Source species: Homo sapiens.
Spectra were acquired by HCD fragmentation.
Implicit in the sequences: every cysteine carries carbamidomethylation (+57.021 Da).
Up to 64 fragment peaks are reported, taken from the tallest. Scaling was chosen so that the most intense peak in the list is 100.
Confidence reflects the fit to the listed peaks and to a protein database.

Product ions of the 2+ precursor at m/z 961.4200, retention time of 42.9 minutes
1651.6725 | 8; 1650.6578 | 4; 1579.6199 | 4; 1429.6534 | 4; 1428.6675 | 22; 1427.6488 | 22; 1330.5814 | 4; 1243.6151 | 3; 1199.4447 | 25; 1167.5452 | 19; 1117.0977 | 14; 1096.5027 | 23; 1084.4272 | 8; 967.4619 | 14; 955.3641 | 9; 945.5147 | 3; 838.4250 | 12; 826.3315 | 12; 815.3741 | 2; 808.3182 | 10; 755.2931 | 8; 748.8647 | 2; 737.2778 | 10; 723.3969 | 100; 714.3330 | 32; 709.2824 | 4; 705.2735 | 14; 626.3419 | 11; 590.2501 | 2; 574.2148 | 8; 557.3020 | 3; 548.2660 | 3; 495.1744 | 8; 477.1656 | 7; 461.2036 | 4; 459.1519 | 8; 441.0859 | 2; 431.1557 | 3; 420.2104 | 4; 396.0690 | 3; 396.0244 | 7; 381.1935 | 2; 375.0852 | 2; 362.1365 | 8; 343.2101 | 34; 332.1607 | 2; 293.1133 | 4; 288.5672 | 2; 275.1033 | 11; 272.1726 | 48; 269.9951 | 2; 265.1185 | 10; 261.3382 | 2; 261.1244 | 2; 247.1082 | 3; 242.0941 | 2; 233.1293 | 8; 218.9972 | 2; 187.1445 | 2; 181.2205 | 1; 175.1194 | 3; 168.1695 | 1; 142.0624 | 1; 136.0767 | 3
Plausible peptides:
1) EYSDPYAEEDPPWAPR | almost certain
Mods: none | Molecular formula: C87H116N20O30 | Theoretical neutral mass: 1920.8166 Da | Precursor mass error: +4.6 ppm | Share of listed intensity explained: 83% | Protein: Abl interactor 2 (ABI2, Q9NYB9) | Location: 435-450 | Protein's organism: Homo sapiens | Observed mass: 1920.825 Da
Ions assigned:
imm(Y) 136.0767
y1+ 175.1194
internal PY-CO 233.1293
internal PY 261.1244
a2+ 265.1185
y2+ 272.1726
b2-H2O+ 275.1033
b2+ 293.1133
internal PYA 332.1607
y3+ 343.2101
b3-H2O+ 362.1365
internal PPW 381.1935
internal PYAE 461.2036
b4-H2O+ 477.1656
b4+ 495.1744
b5-H2O+ 574.2148
internal PYAEE 590.2501
y5+ 626.3419
internal PYAEED 705.2735
y12++ 714.3330
y6+ 723.3969
b6-H2O+ 737.2778
b6+ 755.2931
b7-H2O+ 808.3182
y14++ 815.3741
b7+ 826.3315
y7+ 838.4250
b8+ 955.3641
y8+ 967.4619
b9+ 1084.4272
y9+ 1096.5027
y10+ 1167.5452
b10+ 1199.4447
y11+ 1330.5814
y12+ 1427.6488
b13+ 1579.6199
b14+ 1650.6578
b14+ 13C 1651.6725